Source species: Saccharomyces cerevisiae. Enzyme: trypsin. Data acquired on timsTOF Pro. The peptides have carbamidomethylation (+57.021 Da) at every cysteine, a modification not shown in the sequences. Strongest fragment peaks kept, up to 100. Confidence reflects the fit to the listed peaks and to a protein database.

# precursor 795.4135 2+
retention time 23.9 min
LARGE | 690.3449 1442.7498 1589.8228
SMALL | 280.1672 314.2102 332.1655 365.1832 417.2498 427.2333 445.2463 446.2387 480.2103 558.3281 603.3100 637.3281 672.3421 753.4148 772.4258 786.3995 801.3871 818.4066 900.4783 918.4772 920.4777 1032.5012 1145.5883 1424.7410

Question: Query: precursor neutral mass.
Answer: Take the m/z, subtract 1.00728, multiply what remains by 2, and you get 1588.812 Da.

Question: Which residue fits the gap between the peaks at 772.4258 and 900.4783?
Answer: The separation is 128.0525, consistent with glutamine (Q) at residue mass 128.0586.

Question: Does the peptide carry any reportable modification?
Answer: No reportable modification.

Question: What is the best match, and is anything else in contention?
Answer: FPSLLDVQPLDMSK
Assignment confidence: firm, 99%
Other candidates: nothing close

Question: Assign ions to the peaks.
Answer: {"332.1655": "b3", "365.1832": "y3", "417.2498": "a4", "427.2333": "b4-H2O", "445.2463": "b4", "480.2103": "y4", "558.3281": "b5", "672.3421": "y6-H2O", "690.3449": "y6", "772.4258": "b7", "786.3995": "precursor-H2O++", "801.3871": "y7-NH3", "818.4066": "y7", "900.4783": "b8", "1032.5012": "y9", "1145.5883": "y10", "1424.7410": "y13-H2O", "1442.7498": "y13", "1589.8228": "precursor"}

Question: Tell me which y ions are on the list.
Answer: y3, y4, y6, y7, y9, y10 and y13.